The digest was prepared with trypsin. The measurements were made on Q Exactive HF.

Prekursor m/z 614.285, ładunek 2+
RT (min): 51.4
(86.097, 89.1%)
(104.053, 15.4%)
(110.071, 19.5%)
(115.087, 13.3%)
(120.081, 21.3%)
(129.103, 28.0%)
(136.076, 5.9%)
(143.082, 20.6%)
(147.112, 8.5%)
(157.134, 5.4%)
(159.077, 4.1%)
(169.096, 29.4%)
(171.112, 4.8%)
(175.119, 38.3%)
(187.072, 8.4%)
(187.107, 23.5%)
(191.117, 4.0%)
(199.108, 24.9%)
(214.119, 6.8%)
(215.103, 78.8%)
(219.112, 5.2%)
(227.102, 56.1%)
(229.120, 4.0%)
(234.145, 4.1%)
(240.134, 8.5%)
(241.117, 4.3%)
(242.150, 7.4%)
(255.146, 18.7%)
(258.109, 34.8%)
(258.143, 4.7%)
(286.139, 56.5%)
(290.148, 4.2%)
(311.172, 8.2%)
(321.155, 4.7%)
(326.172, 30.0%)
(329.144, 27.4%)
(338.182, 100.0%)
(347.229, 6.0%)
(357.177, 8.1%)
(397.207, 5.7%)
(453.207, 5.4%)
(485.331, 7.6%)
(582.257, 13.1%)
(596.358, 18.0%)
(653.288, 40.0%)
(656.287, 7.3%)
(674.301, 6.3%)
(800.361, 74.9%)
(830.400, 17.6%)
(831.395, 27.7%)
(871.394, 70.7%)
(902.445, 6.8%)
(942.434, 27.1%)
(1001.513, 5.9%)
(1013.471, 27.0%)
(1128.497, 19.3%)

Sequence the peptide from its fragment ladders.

With a charge of 2+, the precursor at m/z 614.285 amounts to 1226.555 Da as a neutral molecule.

The y ions, taken from the C-terminus, build up from water plus a proton (19.018):
y1 175.119: +156.101 = R
y2 338.182: +163.063 = Y
y3 453.207: +115.025 = D
y4 582.257: +129.050 = E
y5 653.288: +71.031 = A
y6 800.361: +147.073 = F
y7 871.394: +71.033 = A
y8 942.434: +71.040 = A
y9 1013.471: +71.037 = A
y10 1128.497: +115.026 = D
Delta (MH+ - last y): 99.07 = V

b series, read from the N-terminus, beginning at a proton (1.007):
b2 215.103: +214.096 = a gap that could be D + V
b3 286.139: +71.036 = A
b4 357.177: +71.038 = A

Matched to VDAAAFAEDYR, 1226.557 Da calc.

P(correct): 0.99
Fragment assignments: 115.087 is int(AA-28); 120.081 is Imm-F; 136.076 is Imm-Y; 143.082 is int(AA); 159.077 is int(DA-28); 175.119 is y(1); 187.072 is int(DA); 187.107 is a(2); 191.117 is int(AF-28); 214.119 is int(AAA); 215.103 is b(2); 219.112 is int(AF); 258.109 is int(DAA); 258.143 is a(3); 286.139 is b(3); 290.148 is int(AAF); 321.155 is y(2)-17; 329.144 is int(DAAA); 338.182 is y(2); 357.177 is b(4); 453.207 is y(3); 582.257 is y(4); 653.288 is y(5); 800.361 is y(6); 871.394 is y(7); 942.434 is y(8); 1013.471 is y(9); 1128.497 is y(10)